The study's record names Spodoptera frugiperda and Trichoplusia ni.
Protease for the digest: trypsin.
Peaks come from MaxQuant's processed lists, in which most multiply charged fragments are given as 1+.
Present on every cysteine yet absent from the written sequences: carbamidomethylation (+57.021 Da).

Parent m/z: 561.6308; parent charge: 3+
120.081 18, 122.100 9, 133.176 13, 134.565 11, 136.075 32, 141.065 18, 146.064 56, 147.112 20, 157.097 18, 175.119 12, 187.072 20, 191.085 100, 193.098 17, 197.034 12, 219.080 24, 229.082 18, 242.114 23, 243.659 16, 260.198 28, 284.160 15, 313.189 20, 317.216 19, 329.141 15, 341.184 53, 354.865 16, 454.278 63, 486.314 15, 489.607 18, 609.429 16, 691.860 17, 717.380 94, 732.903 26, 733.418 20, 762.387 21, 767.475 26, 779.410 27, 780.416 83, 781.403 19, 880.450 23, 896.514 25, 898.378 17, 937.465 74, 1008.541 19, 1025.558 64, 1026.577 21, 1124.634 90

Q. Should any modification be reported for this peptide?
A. No, there is none to report.

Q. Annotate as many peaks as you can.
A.
mz,ion
147.112,y1
317.216,y3
454.278,y4
767.475,y7
896.514,y8
1025.558,y9
1124.634,y10
732.903,y14^2+
219.080,b2
1008.541,y9-17
191.085,a2
242.114,int(PSG)
341.184,int(PSGV)

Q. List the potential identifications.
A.
#1 MSPSGVVEETLVHIGK, high

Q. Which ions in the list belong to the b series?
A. b2.